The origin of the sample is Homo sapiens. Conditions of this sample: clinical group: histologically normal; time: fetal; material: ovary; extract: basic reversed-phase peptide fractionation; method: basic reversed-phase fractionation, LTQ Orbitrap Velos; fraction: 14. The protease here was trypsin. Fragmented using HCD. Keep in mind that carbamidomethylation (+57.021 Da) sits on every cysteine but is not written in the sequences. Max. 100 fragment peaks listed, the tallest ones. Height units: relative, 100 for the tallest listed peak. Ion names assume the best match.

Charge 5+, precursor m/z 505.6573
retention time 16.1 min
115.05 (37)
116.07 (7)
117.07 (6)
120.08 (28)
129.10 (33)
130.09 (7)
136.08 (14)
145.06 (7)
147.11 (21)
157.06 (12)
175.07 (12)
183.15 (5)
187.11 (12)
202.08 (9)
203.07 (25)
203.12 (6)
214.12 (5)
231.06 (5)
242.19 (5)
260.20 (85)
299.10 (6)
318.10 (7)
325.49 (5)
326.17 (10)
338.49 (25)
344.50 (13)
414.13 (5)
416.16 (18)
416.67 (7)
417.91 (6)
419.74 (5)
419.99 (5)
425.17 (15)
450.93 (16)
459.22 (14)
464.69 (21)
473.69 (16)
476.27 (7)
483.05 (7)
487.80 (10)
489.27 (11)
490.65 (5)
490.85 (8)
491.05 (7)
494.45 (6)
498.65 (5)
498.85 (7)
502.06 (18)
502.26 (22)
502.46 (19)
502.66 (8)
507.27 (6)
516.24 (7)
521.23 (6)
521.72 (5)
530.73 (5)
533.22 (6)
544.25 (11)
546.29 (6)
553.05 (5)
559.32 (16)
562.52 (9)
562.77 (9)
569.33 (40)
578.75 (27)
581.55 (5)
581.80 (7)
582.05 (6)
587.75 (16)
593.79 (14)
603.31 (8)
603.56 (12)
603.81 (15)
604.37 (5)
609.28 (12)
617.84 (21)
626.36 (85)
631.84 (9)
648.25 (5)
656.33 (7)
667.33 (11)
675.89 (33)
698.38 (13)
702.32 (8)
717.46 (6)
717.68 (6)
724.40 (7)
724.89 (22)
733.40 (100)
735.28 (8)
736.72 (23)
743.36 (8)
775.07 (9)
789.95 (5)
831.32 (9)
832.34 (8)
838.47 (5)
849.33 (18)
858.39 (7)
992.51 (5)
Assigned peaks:
* 147.11 = y1
* 260.20 = y2
* 476.27 = y4
* 604.37 = y5
* 717.46 = y6
* 487.80 = y8++
* 569.33 = y9++
* 626.36 = y10++
* 417.91 = y10+++
* 675.89 = y11++
* 450.93 = y11+++
* 733.40 = y12++
* 489.27 = y12+++
* 789.95 = y13++
* 838.47 = y14++
* 559.32 = y14+++
* 698.38 = y18+++
* 736.72 = y19+++
* 775.07 = y20+++
* 115.05 = b2
* 202.08 = b3
* 849.33 = b9
* 425.17 = b9++
* 473.69 = b10++
* 587.75 = b12++
* 129.10 = y1-H2O
* 130.09 = y1-NH3
* 242.19 = y2-H2O
* 617.84 = y10-NH3++
* 724.40 = y12-H2O++
* 724.89 = y12-NH3++
* 299.10 = b4-H2O
* 414.13 = b5-H2O
* 831.32 = b9-H2O
* 416.16 = b9-H2O++
* 464.69 = b10-H2O++
* 521.23 = b11-H2O++
* 521.72 = b11-NH3++
* 578.75 = b12-H2O++
* 502.06 = parent-H2O^5
* 502.26 = parent-NH3^5
* 117.07 = internal GS-CO
* 145.06 = internal GS
* 157.06 = internal SS-H2O
* 175.07 = internal SS
* 203.07 = internal SD
* 214.12 = internal VN
* 231.06 = internal DD
* 318.10 = internal SDD
* 326.17 = internal DPI
* 136.08 = immonium Y
* 502.46 = parent-NH3^5 M+1
* 502.66 = parent-NH3^5 M+2
Peptide candidates:
1. GGSDDSSKDPIDVNYEKLKTDIK - 99%
Modified residues: none; Formula: C107H174N28O42; Calculated mass: 2523.2340 Da; Precursor mass error: +6.4 ppm; Backbone bonds with an ion: 16 of 22; Neutral mass: 2523.250 Da; Residues whose order the peaks leave open: S6-D9, E16-K17, T20-D21